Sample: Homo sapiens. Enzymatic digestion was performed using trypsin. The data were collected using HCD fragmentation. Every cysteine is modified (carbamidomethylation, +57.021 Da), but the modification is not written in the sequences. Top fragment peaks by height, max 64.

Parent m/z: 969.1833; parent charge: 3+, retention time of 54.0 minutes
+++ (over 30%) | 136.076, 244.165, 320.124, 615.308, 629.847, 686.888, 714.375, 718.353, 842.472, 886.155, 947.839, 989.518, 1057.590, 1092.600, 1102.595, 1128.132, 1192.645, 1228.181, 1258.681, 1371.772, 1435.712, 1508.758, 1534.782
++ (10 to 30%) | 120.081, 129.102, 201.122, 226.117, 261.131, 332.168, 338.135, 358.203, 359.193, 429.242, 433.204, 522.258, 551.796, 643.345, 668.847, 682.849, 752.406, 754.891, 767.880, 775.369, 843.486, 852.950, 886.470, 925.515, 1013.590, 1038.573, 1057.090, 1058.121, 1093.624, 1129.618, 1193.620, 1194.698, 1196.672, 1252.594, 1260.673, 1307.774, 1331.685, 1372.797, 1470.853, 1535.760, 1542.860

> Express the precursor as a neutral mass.
2904.528 Da. Working: subtract the proton mass 1.00728 from the m/z, then multiply by 3.

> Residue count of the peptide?
29 amino acid residues.

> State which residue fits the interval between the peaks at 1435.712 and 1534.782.
The residue matching the gap of 99.070 is valine (V), residue mass 99.068.

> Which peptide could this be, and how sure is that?
YSSLAEAASKADGLAVIGVLM[Oxidation]KVGEANPK
Confidence: 99%

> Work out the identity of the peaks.
- 244.165: y2
- 1258.681: y12
- 320.124: b3-H2O
- 615.308: y6
- 718.353: b15++
- 714.375: y7
- 1102.595: y10
- 1371.772: y13
- 136.076: Y immonium
- 1435.712: b15
- 842.472: y8
- 1534.782: b16
- 1192.645: y24++
- 989.518: y9
- 1057.590: y21++ isotope
- 1128.132: y23++
- 1228.181: y25++
- 629.847: y12++
- 1092.600: y22++
- 338.135: b3
- 129.102: y1-H2O
- 767.880: b16++
- 852.950: b18++
- 925.515: y9-CH4SO
- 429.242: y4
- 551.796: y10++
- 433.204: b4-H2O
- 201.122: SL internal
- 1470.853: y14
- 522.258: b5
- 359.193: SSLA internal
- 1307.774: y13-CH4SO
- 1013.590: y20++
- 1057.090: y21++
- 1331.685: b27++
- 682.849: b14++
- 775.369: b8-H2O
- 358.203: y3